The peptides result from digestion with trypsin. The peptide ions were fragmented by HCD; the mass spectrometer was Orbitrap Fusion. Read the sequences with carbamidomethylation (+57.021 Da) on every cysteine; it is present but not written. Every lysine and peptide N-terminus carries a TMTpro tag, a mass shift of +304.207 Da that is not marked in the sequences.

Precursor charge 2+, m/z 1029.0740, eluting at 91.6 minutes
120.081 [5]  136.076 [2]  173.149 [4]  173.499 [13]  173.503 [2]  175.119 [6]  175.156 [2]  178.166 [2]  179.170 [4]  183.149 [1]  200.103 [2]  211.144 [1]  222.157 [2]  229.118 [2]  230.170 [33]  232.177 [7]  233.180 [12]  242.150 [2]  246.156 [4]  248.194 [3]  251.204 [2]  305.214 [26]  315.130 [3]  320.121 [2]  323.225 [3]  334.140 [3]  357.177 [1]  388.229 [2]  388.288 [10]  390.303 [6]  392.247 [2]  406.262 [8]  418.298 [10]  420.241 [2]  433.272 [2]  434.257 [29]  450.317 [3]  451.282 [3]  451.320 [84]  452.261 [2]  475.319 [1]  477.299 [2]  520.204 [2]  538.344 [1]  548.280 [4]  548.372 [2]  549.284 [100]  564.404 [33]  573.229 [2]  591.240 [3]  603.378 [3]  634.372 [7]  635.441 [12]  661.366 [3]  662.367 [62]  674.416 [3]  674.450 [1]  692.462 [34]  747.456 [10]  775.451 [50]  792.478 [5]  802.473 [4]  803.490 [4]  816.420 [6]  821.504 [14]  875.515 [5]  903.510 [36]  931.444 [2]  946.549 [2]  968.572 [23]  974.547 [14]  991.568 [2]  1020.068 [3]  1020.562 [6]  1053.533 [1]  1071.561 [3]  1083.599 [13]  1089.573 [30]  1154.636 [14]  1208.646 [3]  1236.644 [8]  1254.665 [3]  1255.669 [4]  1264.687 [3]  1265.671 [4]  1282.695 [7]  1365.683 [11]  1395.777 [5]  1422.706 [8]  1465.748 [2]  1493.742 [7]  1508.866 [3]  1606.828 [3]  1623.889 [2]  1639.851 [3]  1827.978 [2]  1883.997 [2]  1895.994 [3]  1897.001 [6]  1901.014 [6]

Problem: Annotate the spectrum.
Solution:
* 120.081 = Imm-F
* 200.103 = int. QA
* 229.118 = int. DL
* 242.150 = int. LQ
* 305.214 = intact tag
* 315.130 = int. QAD
* 334.140 = int. ADF
* 406.262 = a1
* 434.257 = b1
* 451.320 = y1
* 549.284 = b2
* 564.404 = y2
* 634.372 = a3
* 635.441 = y3
* 662.367 = b3
* 674.450 = y4-H2O
* 692.462 = y4
* 747.456 = a4
* 775.451 = b4
* 803.490 = y5-H2O
* 821.504 = y5
* 875.515 = a5
* 903.510 = b5
* 946.549 = a6
* 968.572 = y6
* 974.547 = b6
* 1020.068 = precursor-H2O 2+
* 1020.562 = precursor-NH3 2+
* 1071.561 = b7-H2O
* 1083.599 = y7
* 1089.573 = b7
* 1154.636 = y8
* 1208.646 = a8
* 1236.644 = b8
* 1264.687 = y9-H2O
* 1265.671 = y9-NH3
* 1282.695 = y9
* 1365.683 = b9
* 1395.777 = y10
* 1422.706 = b10
* 1465.748 = a11
* 1493.742 = b11
* 1508.866 = y11
* 1606.828 = b12
* 1623.889 = y12

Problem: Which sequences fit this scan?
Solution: EDLLQADFEGALK (near certain)

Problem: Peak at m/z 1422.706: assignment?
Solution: The identity of the m/z 1422.706 peak is b10: the first 10 residues (EDLLQADFEG), charge 1+.

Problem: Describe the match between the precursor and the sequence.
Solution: The mass error is -0.2 ppm, as the calculated m/z is 1029.0742.

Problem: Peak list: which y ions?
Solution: y1, y2, y3, y4, y5, y6, y7, y8, y9, y10, y11 and y12.

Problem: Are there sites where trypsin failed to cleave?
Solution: Count: 0.